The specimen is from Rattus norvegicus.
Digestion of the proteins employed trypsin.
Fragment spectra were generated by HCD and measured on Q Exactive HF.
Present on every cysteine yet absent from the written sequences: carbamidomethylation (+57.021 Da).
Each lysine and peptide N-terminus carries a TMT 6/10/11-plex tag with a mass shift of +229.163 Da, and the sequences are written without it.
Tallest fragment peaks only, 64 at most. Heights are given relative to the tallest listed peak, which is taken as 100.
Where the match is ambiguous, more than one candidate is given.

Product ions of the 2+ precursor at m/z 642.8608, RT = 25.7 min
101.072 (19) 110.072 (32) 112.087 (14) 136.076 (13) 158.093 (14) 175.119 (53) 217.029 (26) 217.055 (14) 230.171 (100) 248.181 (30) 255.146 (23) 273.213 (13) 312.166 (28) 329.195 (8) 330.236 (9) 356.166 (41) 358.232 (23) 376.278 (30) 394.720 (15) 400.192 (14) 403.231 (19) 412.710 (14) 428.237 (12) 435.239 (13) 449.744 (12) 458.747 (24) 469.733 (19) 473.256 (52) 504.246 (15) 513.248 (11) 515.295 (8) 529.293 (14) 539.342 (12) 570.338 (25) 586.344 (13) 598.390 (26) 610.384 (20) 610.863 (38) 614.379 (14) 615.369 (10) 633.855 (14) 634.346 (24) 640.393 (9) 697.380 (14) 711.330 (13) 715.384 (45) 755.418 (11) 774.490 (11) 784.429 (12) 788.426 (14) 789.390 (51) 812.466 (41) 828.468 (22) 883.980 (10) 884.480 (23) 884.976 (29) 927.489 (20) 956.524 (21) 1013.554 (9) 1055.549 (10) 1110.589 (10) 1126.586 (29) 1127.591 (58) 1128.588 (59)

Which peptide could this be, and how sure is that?
QDLEIQGPR
Chance of being right: 99%

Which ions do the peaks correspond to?
101.072: imm(Q) | 112.087: imm(R-NH3) | 158.093: y1-NH3 | 175.119: y1 | 230.171: cleaved tag | 255.146: y2-NH3 | 312.166: y3-NH3 | 329.195: y3 | 330.236: a1 | 358.232: b1 | 473.256: b2 | 570.338: y5 | 586.344: b3 | 633.855: p-H2O++ | 634.346: p-NH3++ | 697.380: b4-H2O | 715.384: b4 | 812.466: y7 | 828.468: b5 | 927.489: y8 | 956.524: b6 | 1013.554: b7 | 1110.589: b8

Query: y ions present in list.
y1, y3, y5, y7 and y8.